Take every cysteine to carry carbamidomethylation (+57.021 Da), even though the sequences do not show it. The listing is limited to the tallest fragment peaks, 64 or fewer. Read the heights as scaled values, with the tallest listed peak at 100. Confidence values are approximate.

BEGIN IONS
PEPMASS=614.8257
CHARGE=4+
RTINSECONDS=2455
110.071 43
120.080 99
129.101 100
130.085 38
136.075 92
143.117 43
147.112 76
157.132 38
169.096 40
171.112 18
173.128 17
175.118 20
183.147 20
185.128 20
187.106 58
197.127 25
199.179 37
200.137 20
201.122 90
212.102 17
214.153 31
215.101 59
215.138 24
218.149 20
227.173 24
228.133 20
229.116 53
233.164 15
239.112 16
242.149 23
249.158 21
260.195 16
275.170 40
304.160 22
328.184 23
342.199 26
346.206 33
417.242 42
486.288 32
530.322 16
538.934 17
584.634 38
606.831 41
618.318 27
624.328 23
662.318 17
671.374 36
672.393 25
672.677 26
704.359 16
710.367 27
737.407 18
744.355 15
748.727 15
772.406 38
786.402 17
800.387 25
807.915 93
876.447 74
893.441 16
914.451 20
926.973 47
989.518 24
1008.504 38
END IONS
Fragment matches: y(1) = 147.112, y(2) = 218.149, y(3) = 275.170, y(4) = 346.206, y(5) = 417.242, y(6) = 530.322, y(8) = 672.393, y(14) 2+ = 671.374, y(16) 2+ = 772.406, y(17) 2+ = 807.915, y(18) 2+ = 876.447, y(18) 3+ = 584.634, y(19) 2+ = 926.973, y(19) 3+ = 618.318, y(20) 2+ = 1008.504, y(20) 3+ = 672.677, y(21) 3+ = 710.367, y(23) 3+ = 786.402, b(2) = 215.101, b(3) = 328.184, b(20) 3+ = 704.359, y(1)-H2O = 129.101, y(1)-NH3 = 130.085, y(2)-H2O = 200.137, y(2)-NH3 = 201.122, a(2) = 187.106, int(LA-CO) = 157.132, int(LA) = 185.128, int(IL-CO) = 199.179, int(IL) = 227.173, int(DI) = 229.116, int(TH) = 239.112, int(DIL) = 342.199, Imm-H = 110.071, Imm-Y = 136.075
Possible identities:
#1 VDILYTHASDDRVLADAAIAAGAK, very strong, 99%
PTMs: none; Precursor mass error: +1.2 ppm; Neutral mass: 2455.274 Da; Residues whose order the peaks leave open: S9-D10, D11-D16

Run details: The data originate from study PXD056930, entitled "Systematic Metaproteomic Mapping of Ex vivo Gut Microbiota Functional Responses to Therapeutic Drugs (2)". Conditions of this sample: organism: human gut metagenome; material: feces (ex vivo cultured gut microbiota). The proteins were cleaved with trypsin. The measurements used Orbitrap Exploris 480 as the mass spectrometer and HCD for fragmentation.